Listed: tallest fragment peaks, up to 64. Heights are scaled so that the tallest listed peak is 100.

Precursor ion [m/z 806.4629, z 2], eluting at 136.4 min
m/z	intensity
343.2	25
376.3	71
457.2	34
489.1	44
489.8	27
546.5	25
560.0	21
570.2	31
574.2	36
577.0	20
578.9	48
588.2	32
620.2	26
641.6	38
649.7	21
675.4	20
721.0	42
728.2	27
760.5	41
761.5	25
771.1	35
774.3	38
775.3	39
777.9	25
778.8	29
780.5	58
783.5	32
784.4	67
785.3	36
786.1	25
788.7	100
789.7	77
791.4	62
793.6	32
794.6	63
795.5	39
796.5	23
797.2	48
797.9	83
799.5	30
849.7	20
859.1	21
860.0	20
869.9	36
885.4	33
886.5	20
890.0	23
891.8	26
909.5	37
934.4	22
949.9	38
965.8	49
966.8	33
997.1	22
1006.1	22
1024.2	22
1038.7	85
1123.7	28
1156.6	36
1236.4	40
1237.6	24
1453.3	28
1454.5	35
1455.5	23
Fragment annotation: y7 (1038.7) | y1 (376.3) | precursor-H2O²⁺ (797.2) | y2 (489.1) | y5 (760.5) | b9 (1236.4) | b3 (574.2) | y3 (588.2) | b8 (1123.7) | y5 13C (761.5) | b9 13C (1237.6) | b7 (1024.2)
Candidate sequences:
1. [TMT6plex]-TNEFMTAVLK[TMT6plex] [0.99]
Modified residues: a TMT 6/10/11-plex tag on the N-terminus and a TMT 6/10/11-plex tag on K10
Precursor error: +0.3 ppm
Backbone bonds with an ion: 5 of 9
Source protein: Ubiquitin-like-conjugating enzyme ATG10 (Atg10, Q8R1P4)
Order taken from the database: T1-E3, F4-M5, T6-A7

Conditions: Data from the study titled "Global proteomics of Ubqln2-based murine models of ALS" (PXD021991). The study's record names Homo sapiens and Mus musculus. Enzyme used for proteolysis: trypsin. Peptides were fragmented with CID. Low-resolution MS/MS; allow 0.5 m/z on fragment masses.